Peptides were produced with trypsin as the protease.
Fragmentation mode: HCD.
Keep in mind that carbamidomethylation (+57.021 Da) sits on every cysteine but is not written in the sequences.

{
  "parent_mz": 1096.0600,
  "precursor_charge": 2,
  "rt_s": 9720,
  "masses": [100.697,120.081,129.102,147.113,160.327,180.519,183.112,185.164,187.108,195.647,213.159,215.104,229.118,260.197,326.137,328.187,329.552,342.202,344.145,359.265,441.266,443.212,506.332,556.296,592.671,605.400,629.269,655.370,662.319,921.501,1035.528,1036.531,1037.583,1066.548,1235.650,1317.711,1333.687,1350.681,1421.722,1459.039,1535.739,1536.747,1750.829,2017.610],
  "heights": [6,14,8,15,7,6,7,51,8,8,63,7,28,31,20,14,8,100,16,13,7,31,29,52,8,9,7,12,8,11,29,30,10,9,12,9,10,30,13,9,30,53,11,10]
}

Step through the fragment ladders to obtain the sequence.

Precursor (2+) at m/z 1096.0600: neutral mass 2190.105 Da.

y ions read from the C-terminal end; the starting point is water plus a proton (19.018):
y1 147.113: +128.095 = K
y2 260.197: +113.084 = L/I
y3 359.265: +99.068 = V
y4 506.332: +147.067 = F
y5 605.400: +99.068 = V
y? 921.501: +316.101 = a gap, left open
y? 1035.528: +114.027 = N
y? 1235.650: +200.122 = possibly L/I + S, or T + V
y? 1350.681: +115.031 = a mass that would fit D
y? 1421.722: +71.041 = A
y? 1536.747: +115.025 = D
y? 1750.829: +214.082 = possibly D + V
Difference between MH+ and the last y ion: 440.28 = a gap, left open

Start at 1.007 (a proton) and follow the b series from the N-terminus:
b2 213.159: +212.152 = possibly L/I + V
b3 342.202: +129.043 = E
b4 441.266: +99.064 = V
b5 556.296: +115.030 = D
b6 655.370: +99.074 = V

The steps fix (212.152 Da)EVDVDA(115.031 Da)(200.122 Da)N(316.101 Da)VFVLK, where a mass stands for residues that they leave open. Any L could be I.

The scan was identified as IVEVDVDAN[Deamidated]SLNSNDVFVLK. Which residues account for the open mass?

- IV: calculated 212.152, observed 212.152
- N[Deamidated]: calculated 115.027, observed 115.031
- SL: calculated 200.116, observed 200.122
- SND: calculated 316.102, observed 316.101
Its calculated mass is 2190.106 Da, and the precursor gives 2190.105.

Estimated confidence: 0.85
Could also be: IVEVDVDANSLN[Deamidated]SNDVFVLK [0.10]
Fragment matches (top candidate): b3 342.20, b2 213.16, y14 1536.75, b5 556.30, a2 185.16, y2 260.20, int. VEVD 443.21, y12 1350.68, y9 M+1 1036.53, y9 1035.53, y4 506.33, int. VE 229.12, int. EVD 344.15, y1 147.11, int. VEV 328.19, imm(F) 120.08, y13 1421.72, y3 359.27, b6 655.37, y11 1235.65, y8 921.50, y16 1750.83, y5 605.40, y1-H2O 129.10, int. VD-CO 187.11, b4 441.27, int. VD 215.10